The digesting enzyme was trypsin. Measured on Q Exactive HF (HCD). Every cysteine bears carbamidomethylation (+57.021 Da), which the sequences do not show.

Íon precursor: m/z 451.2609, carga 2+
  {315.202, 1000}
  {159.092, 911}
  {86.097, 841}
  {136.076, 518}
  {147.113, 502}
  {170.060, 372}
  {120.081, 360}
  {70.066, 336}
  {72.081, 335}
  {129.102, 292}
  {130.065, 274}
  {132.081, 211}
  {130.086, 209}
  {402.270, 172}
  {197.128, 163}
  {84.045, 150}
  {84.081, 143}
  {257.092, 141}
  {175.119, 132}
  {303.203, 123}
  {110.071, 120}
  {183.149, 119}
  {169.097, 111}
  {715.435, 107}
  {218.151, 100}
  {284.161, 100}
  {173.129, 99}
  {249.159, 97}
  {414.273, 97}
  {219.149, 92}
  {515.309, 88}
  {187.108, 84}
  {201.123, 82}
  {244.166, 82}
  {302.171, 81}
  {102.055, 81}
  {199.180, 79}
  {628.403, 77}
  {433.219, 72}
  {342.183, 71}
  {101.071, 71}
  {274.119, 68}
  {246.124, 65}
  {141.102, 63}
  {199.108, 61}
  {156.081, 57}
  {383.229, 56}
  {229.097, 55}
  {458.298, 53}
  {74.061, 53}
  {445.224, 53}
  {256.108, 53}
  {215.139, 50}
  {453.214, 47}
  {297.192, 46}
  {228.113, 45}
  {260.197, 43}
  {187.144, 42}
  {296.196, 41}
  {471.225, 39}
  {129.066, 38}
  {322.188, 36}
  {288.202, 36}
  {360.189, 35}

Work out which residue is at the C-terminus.
It is lysine (K).

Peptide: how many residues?
Number of residues: 8.

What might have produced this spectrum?
WSITVPAK
Chance of being right: 0.99
Could also be: -

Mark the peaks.
147.113  y1+
218.151  y2+
315.202  y3+
414.273  y4+
628.403  y6+
715.435  y7+
274.119  b2+
129.102  y1-H2O+
130.086  y1-NH3+
201.123  y2-NH3+
297.192  y3-H2O+
249.159  y5-H2O++
256.108  b2-H2O+
246.124  a2+
141.102  internal PA-CO
169.097  internal PA
187.144  internal IT-CO
197.128  internal VP
215.139  internal IT
284.161  internal SIT-H2O
302.171  internal SIT
70.066  Imm-P
72.081  Imm-V
74.061  Imm-T
84.081  Imm-K-NH3
86.097  Imm-L/I
159.092  Imm-W

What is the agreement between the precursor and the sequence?
Against the calculated m/z of 451.2607, the error is +0.4 ppm.

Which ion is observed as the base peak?
Assignment for m/z 315.202: y3+, i.e. the last 3 residues (PAK), charge 1+.